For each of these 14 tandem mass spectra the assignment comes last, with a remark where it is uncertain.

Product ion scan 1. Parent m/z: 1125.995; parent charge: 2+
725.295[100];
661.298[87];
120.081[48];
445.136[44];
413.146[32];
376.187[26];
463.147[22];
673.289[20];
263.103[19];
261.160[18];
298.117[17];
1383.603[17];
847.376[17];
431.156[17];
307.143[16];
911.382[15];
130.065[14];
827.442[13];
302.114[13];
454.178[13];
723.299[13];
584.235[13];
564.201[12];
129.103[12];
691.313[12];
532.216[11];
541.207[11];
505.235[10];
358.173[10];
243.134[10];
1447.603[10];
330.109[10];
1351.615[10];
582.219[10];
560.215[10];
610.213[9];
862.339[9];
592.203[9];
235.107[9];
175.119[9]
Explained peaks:
- y2, 307.143
- y3, 454.178
- y4, 541.207
- y6, 725.295
- y7, 911.382
- b3, 463.147
- b4, 610.213
- b5, 723.299
- y1-H2O, 129.103
- y6-CH4SO, 661.298
- y7-CH4SO, 847.376
- y11-CH4SO, 1351.615
- b2-H2O, 330.109
- b3-H2O, 445.136
- b4-H2O, 592.203
- a4, 582.219
- internal TQQ, 358.173
- internal DFL, 376.187
- immonium F, 120.081
Top candidate: EW(+31.99)DFLIFTQQWPSSM(+15.99)C(+57.02)K 55%; alternatively EWDFLIFTQQW(+31.99)PSSM(+15.99)C(+57.02)K 10%
The fragments leave the site open.
Precursor neutral mass: 2249.975 Da

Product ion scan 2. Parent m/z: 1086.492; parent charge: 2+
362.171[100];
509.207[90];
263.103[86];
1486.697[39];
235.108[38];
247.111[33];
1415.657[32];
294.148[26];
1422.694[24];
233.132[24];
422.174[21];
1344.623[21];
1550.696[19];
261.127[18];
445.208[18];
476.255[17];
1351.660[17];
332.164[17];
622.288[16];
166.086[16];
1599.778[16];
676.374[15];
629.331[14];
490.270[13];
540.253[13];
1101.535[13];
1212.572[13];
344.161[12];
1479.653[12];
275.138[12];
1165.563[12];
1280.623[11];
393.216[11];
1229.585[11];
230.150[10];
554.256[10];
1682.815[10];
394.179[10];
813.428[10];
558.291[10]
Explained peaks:
- y4, 540.253
- y13, 1479.653
- y14, 1550.696
- b2, 263.103
- b3, 362.171
- b4, 509.207
- b5, 622.288
- y2-NH3, 261.127
- b3-H2O, 344.161
- b4-CH4SO, 445.208
- b5-CH4SO, 558.291
- b6-CH4SO, 629.331
- a2, 235.108
- internal VM(+15.99), 247.111
- internal M(+15.99)IA, 332.164
- internal FVM(+15.99), 394.179
Top candidate: DFVM(+15.99)IAADQSNSHSIM(+31.99)VMK 20%; alternatively DFVM(+15.99)IAADQSNSHSIMVM(+31.99)K 15%
The fragments leave the site open.
Precursor neutral mass: 2170.969 Da

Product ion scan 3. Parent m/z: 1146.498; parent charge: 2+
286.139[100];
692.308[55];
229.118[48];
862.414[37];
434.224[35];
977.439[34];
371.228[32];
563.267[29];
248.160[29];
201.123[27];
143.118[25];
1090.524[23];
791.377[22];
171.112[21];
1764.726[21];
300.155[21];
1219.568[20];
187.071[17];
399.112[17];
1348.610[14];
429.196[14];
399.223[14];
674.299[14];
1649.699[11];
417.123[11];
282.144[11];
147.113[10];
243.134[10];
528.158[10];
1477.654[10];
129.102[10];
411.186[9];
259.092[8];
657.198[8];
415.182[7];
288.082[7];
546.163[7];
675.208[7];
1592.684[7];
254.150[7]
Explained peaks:
- y1, 147.113
- y2, 248.160
- y4, 434.224
- y5, 563.267
- y6, 692.308
- y7, 791.377
- y8, 862.414
- y9, 977.439
- y10, 1090.524
- y11, 1219.568
- y12, 1348.610
- y13, 1477.654
- y14, 1592.684
- y15, 1649.699
- y16, 1764.726
- b2, 229.118
- b3, 286.139
- b4, 399.223
- y1-H2O, 129.102
- y6-H2O, 674.299
- a2, 201.123
- a4, 371.228
- internal GL-CO, 143.118
- internal GL, 171.112
- internal EG, 187.071
- internal LE, 243.134
- internal EE, 259.092
- internal EGL-H2O, 282.144
- internal N(+0.98)GD, 288.082
- internal EGL, 300.155
- internal GLEN(+0.98), 415.182
- internal EN(+0.98)GD, 417.123
- internal EGLE, 429.196
Top candidate: VEGLEN(+0.98)GDEEELDAVEEGETK 99%
Backbone bonds with an ion: 18 of 20
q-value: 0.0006
Precursor neutral mass: 2290.981 Da

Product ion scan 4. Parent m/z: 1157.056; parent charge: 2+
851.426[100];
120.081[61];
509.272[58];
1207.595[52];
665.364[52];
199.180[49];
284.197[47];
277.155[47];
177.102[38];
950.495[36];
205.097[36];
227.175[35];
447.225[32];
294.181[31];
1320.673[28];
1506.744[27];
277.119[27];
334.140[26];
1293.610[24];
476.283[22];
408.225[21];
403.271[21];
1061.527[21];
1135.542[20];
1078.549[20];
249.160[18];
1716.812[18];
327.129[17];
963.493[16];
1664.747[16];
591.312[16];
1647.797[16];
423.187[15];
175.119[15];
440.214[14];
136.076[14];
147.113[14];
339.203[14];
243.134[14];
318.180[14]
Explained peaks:
- y1, 175.119
- y4, 476.283
- y5, 591.312
- y8, 963.493
- y10, 1135.542
- y12, 1293.610
- b2, 277.155
- a2, 249.160
- immonium Y, 136.076
Top candidate: YLMLENGAQSAGDC(+57.02)LVDLTSR 85%
Backbone bonds with an ion: 7 of 20
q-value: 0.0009
Precursor neutral mass: 2312.097 Da

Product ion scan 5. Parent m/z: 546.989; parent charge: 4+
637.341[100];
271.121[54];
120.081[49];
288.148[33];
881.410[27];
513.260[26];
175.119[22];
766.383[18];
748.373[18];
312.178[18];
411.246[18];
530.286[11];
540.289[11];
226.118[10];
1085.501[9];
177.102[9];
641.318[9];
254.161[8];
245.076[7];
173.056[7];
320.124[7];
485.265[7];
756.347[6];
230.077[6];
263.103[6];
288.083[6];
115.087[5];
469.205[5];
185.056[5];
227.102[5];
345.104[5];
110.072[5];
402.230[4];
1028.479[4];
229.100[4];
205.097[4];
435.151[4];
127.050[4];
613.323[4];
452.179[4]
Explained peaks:
- y1, 175.119
- y2, 312.178
- y3, 411.246
- y4, 540.289
- y5, 637.341
- y6, 766.383
- y7, 881.410
- y8, 1028.479
- y9, 1085.501
- b2, 288.148
- b4, 513.260
- b5, 641.318
- b6, 756.347
- y6-H2O, 748.373
- b2-NH3, 271.121
- a4, 485.265
- a5, 613.323
- internal N(+0.98)G, 173.056
- internal GF-CO, 177.102
- internal GF, 205.097
- internal PQ, 226.118
- internal EP, 227.102
- internal N(+0.98)GG, 230.077
- internal DE, 245.076
- internal RP, 254.161
- internal FD, 263.103
- internal GDD, 288.083
- internal DGF, 320.124
- internal N(+0.98)GGD, 345.104
- internal DDGF, 435.151
- internal PQQN(+0.98), 469.205
- immonium H, 110.072
- immonium F, 120.081
Top candidate: MRPQQN(+0.98)GGDDGFDEPEVHR 98%
Backbone bonds with an ion: 13 of 18
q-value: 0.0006
Precursor neutral mass: 2183.927 Da

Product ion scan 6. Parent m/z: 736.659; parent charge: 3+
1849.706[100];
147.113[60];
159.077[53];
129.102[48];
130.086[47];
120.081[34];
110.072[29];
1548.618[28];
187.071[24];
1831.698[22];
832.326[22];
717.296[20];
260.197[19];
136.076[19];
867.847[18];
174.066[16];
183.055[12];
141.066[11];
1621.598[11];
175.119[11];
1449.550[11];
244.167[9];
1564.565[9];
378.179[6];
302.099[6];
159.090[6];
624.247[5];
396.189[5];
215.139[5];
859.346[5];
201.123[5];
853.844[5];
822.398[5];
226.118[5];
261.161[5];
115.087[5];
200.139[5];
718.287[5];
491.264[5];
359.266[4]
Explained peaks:
- y1, 147.113
- y2, 260.197
- y3, 359.266
- b2, 187.071
- b3, 302.099
- b13, 1449.550
- b14, 1564.565
- b15, 1621.598
- b17, 1849.706
- y1-H2O, 129.102
- y1-NH3, 130.086
- b17-H2O, 1831.698
- a2, 159.077
- immonium F, 120.081
- immonium Y, 136.076
Top candidate: DADDSVIQFAYGEDGLDVLK, carrying a calcium ion in place of two protons (+37.947 Da) at an undetermined site 40%
Precursor neutral mass: 2206.955 Da

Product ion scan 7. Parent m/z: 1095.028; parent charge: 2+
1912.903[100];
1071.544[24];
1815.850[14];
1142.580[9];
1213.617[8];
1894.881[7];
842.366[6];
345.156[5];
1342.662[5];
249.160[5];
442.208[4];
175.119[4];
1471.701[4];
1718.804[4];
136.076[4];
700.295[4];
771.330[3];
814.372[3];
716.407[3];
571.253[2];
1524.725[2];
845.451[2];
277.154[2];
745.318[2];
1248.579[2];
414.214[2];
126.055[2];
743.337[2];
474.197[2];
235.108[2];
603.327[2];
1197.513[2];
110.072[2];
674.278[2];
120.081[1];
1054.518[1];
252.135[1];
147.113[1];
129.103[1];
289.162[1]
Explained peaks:
- y1, 175.119
- y2, 289.162
- y5, 603.327
- y6, 716.407
- y7, 845.451
- y9, 1071.544
- y10, 1142.580
- y11, 1213.617
- y12, 1342.662
- y13, 1471.701
- y15, 1718.804
- y16, 1815.850
- y17, 1912.903
- b2, 277.154
- y9-NH3, 1054.518
- y17-H2O, 1894.881
- a2, 249.160
- internal PPG, 252.135
- internal PGW(+3.99), 345.156
- internal PPGW(+3.99), 442.208
- internal PGW(+3.99)E, 474.197
- internal PPGW(+3.99)E, 571.253
- internal PGW(+3.99)EEA, 674.278
- internal PPGW(+3.99)EE, 700.295
- immonium Y, 136.076
Top candidate: YIPPGW(+3.99)EEAAPEELNSLNR 90%
Backbone bonds with an ion: 13 of 18
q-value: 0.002
Precursor neutral mass: 2188.041 Da

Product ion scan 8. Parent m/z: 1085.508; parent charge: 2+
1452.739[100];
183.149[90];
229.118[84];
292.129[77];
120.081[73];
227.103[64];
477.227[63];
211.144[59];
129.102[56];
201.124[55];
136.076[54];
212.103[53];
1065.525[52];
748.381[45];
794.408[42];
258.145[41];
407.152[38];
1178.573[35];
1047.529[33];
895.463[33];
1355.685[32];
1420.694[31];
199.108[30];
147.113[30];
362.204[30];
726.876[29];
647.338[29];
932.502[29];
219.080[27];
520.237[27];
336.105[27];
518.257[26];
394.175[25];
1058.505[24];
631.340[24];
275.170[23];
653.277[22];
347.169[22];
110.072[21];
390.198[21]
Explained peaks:
- y1, 147.113
- y2, 275.170
- y3, 390.198
- y4, 518.257
- y5, 631.340
- y6, 794.408
- y7, 895.463
- y8, 1058.505
- y11, 1355.685
- y12, 1452.739
- y12^2, 726.876
- b3, 292.129
- y1-H2O, 129.102
- y2-NH3, 258.145
- b6-CH4SO, 653.277
- internal GMM(+15.99), 336.105
- internal YIQD, 520.237
- immonium F, 120.081
- immonium Y, 136.076
Top candidate: YAGMM(+15.99)FPPSLYTYIQDQK via the M+1 peak 70%; alternatively YAGM(+15.99)MFPPSLYTYIQDQK via the M+1 peak 30%
The fragments leave the site open.
Precursor neutral mass: 2169.001 Da (M+1 peak)

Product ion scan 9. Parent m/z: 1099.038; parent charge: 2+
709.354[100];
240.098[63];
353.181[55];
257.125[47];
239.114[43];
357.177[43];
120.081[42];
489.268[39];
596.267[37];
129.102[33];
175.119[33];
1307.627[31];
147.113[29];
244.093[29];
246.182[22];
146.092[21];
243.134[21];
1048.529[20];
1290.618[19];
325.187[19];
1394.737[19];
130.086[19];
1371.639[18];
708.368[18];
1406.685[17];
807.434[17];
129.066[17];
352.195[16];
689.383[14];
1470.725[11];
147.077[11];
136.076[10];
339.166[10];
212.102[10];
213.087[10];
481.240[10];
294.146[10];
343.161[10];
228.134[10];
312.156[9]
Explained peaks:
- y1, 147.113
- y2, 246.182
- y4, 489.268
- y6, 689.383
- y11, 1371.639
- b2, 257.125
- y1-H2O, 129.102
- y1-NH3, 130.086
- y11-CH4SO, 1307.627
- b2-H2O, 239.114
- b2-NH3, 240.098
- b3-H2O, 352.195
- b3-NH3, 353.181
- b4-H2O, 481.240
- b5-NH3, 596.267
- b6-H2O, 708.368
- b6-NH3, 709.354
- b7-H2O, 807.434
- internal NL, 228.134
- internal LE, 243.134
- internal EN, 244.093
- internal LEN-H2O, 339.166
- internal VNE, 343.161
- internal LEN, 357.177
- immonium F, 120.081
Top candidate: QQLENLVQM(+15.99)FMETVNEVK via the M+1 peak 60%; alternatively QQLENLVQMFM(+15.99)ETVNEVK via the M+1 peak 30%
The fragments leave the site open.
Precursor neutral mass: 2196.061 Da (M+1 peak)

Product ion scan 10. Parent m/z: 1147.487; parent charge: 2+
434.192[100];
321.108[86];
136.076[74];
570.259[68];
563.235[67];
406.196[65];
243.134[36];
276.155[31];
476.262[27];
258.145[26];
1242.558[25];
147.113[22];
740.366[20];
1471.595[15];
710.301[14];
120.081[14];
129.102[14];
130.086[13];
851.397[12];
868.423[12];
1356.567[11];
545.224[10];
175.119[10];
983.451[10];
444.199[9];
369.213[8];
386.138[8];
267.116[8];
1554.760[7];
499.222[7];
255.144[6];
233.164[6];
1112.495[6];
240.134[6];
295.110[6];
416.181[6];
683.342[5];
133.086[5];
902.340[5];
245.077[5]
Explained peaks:
- y1, 147.113
- y2, 276.155
- y4, 570.259
- y5, 683.342
- y6, 740.366
- y7, 868.423
- y8, 983.451
- y9, 1112.495
- y11, 1356.567
- y12, 1471.595
- b2, 321.108
- b3, 434.192
- b4, 563.235
- b5, 710.301
- y1-H2O, 129.102
- y1-NH3, 130.086
- y2-H2O, 258.145
- y7-NH3, 851.397
- b3-H2O, 416.181
- b4-H2O, 545.224
- a3, 406.196
- internal LE, 243.134
- internal DE, 245.077
- internal YM-CO, 267.116
- internal YM, 295.110
- immonium F, 120.081
- immonium Y, 136.076
Top candidate: (+27.99)-EYLEFLDDEEDQGIYMEK 90%
Backbone bonds with an ion: 14 of 17
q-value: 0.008
Precursor neutral mass: 2292.959 Da

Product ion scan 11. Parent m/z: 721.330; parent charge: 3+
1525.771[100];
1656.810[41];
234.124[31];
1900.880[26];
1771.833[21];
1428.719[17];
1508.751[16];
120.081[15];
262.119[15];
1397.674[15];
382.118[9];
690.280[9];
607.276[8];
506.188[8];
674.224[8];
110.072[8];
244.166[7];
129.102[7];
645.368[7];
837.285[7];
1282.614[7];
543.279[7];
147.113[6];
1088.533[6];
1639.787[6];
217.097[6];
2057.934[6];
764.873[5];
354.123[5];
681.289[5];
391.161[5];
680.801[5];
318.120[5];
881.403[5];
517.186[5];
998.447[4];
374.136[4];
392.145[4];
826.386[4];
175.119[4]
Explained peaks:
- y1, 147.113
- y2, 244.166
- y6, 645.368
- y11, 1088.533
- y14, 1428.719
- y15, 1525.771
- y16, 1656.810
- y17, 1771.833
- y18, 1900.880
- b2, 262.119
- b3, 391.161
- b4, 506.188
- y1-H2O, 129.102
- y15-NH3, 1508.751
- y16-NH3, 1639.787
- b3-NH3, 374.136
- a2, 234.124
- internal FED, 392.145
- immonium F, 120.081
Top candidate: NFEDMPPSRPGSSDTSGRPK 90%
Backbone bonds with an ion: 9 of 19
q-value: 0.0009
Precursor neutral mass: 2160.968 Da

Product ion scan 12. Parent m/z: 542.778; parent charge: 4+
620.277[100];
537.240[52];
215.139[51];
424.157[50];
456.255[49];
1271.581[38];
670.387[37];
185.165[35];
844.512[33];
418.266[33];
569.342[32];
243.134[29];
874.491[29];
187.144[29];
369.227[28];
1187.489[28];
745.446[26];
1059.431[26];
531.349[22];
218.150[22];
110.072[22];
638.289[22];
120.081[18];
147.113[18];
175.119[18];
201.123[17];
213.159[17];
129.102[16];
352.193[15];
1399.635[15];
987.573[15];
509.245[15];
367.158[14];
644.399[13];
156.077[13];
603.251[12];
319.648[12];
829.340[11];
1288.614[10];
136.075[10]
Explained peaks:
- y1, 175.119
- y3, 369.227
- y4, 456.255
- y5, 569.342
- y6, 670.387
- b2, 213.159
- b8, 829.340
- b12, 1271.581
- b13, 1399.635
- a2, 185.165
Top candidate: VLPGPDPDLTLDQVTISPPR with a calcium ion in place of two protons (+37.947 Da) (unlocalised) 40%
Precursor neutral mass: 2167.083 Da

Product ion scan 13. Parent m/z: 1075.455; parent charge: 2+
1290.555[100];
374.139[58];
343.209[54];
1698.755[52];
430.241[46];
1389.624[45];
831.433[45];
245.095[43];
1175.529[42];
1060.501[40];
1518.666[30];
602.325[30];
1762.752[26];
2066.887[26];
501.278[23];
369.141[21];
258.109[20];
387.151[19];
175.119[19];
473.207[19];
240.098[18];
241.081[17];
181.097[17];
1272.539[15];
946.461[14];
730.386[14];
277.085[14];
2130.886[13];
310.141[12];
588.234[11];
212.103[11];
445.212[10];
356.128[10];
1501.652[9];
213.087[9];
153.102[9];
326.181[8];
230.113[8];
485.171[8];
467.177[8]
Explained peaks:
- y1, 175.119
- y3, 343.209
- y4, 430.241
- y5, 501.278
- y6, 602.325
- y7, 730.386
- y8, 831.433
- y9, 946.461
- y10, 1060.501
- y11, 1175.529
- y12, 1290.555
- y13, 1389.624
- y14, 1518.666
- y16, 1762.752
- b2, 258.109
- b3, 387.151
- y3-NH3, 326.181
- y12-H2O, 1272.539
- y14-NH3, 1501.652
- y16-CH4SO, 1698.755
- b2-H2O, 240.098
- b2-NH3, 241.081
- b3-H2O, 369.141
- b4-NH3, 467.177
- a2, 230.113
- internal PM(+15.99), 245.095
- internal M(+15.99)E, 277.085
- internal EPM(+15.99)-H2O, 356.128
- internal EPM(+15.99), 374.139
- internal PM(+15.99)EV, 473.207
- internal PM(+15.99)EVD, 588.234
Top candidate: QEEPM(+15.99)EVDDNDTQTASPAR via the M+1 peak 99%
Backbone bonds with an ion: 15 of 18
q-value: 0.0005
Precursor neutral mass: 2148.895 Da (M+1 peak)

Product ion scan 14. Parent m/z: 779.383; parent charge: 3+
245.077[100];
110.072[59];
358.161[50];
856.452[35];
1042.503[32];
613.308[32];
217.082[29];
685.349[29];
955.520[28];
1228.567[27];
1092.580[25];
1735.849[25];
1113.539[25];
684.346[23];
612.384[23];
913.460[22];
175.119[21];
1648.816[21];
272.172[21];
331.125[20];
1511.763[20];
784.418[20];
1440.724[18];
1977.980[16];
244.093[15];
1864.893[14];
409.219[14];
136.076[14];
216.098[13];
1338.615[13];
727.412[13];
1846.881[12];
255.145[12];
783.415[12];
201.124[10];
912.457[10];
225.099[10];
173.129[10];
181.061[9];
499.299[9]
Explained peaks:
- y1, 175.119
- y2, 272.172
- y4, 499.299
- y5, 612.384
- y6, 727.412
- y7, 856.452
- y8, 955.520
- y9, 1092.580
- y12, 1440.724
- y13, 1511.763
- y14, 1648.816
- y15, 1735.849
- y16, 1864.893
- y17, 1977.980
- b2, 245.077
- b3, 358.161
- y2-NH3, 255.145
- y16-H2O, 1846.881
- a2, 217.082
- internal SH, 225.099
- immonium H, 110.072
- immonium Y, 136.076
Top candidate: DELLESHAGQYHVEDIVQPR via the M+1 peak 99%
Backbone bonds with an ion: 15 of 19
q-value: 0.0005
Precursor neutral mass: 2335.127 Da (M+1 peak)

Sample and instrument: The study covers Spodoptera frugiperda and Trichoplusia ni. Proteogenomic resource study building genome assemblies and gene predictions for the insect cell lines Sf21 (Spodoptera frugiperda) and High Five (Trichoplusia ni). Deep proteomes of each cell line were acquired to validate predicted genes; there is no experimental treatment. The peptides result from digestion with trypsin. Multiply charged fragments may be listed at their singly charged m/z, since the data were charge-deconvoluted.